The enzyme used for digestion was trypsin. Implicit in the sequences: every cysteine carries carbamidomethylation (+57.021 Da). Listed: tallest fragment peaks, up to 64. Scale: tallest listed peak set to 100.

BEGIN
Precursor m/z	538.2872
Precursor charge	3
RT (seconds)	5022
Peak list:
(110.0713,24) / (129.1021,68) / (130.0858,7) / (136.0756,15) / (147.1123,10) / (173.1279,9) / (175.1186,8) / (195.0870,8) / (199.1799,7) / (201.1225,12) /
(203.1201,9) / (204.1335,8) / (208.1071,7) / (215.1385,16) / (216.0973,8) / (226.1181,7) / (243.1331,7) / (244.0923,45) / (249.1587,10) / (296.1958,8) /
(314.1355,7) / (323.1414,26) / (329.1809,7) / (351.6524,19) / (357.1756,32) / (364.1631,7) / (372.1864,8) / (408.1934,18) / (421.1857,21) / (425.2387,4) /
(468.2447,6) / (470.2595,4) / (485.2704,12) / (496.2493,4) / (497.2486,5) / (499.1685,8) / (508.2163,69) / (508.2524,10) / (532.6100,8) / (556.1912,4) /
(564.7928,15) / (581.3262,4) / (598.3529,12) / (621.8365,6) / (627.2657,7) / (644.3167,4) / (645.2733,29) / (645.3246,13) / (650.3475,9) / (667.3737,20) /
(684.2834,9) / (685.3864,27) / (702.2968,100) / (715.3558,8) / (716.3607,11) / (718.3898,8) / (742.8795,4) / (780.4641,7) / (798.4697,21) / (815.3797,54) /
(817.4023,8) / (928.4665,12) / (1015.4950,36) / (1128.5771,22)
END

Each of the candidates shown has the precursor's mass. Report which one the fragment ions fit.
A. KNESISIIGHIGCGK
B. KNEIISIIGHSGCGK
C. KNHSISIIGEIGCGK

Best fit: B
Ion matches (b and y): 6 for A, 22 for B and 5 for C.

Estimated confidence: secure, 99%
Annotation:
147.1123,y1 +K
204.1335,y2 +G
364.1631,y3 +C
421.1857,y4 +G
508.2163,y5 +S
645.2733,y6 +H
323.1414,y6++
702.2968,y7 +G
351.6524,y7++
815.3797,y8 +I
408.1934,y8++
928.4665,y9 +I
1015.4950,y10 +S
508.2524,y10++
1128.5771,y11 +I
564.7928,y11++
742.8795,y14++ +NEI
372.1864,b3 +KNE
485.2704,b4 +I
598.3529,b5 +I
685.3864,b6 +S
798.4697,b7 +I
129.1021,y1-H2O
130.0858,y1-NH3
627.2657,y6-H2O
314.1355,y6-H2O++
684.2834,y7-H2O
226.1181,b2-NH3
468.2447,b4-NH3
581.3262,b5-NH3
667.3737,b6-H2O
780.4641,b7-H2O
532.6100,p-NH3+++
173.1279,int. IS-CO
195.0870,int. GH
201.1225,int. IS
215.1385,int. EI-CO
216.0973,int. NE-CO
243.1331,int. EI
244.0923,int. NE
357.1756,int. NEI
470.2595,int. NEII
110.0713,Imm-H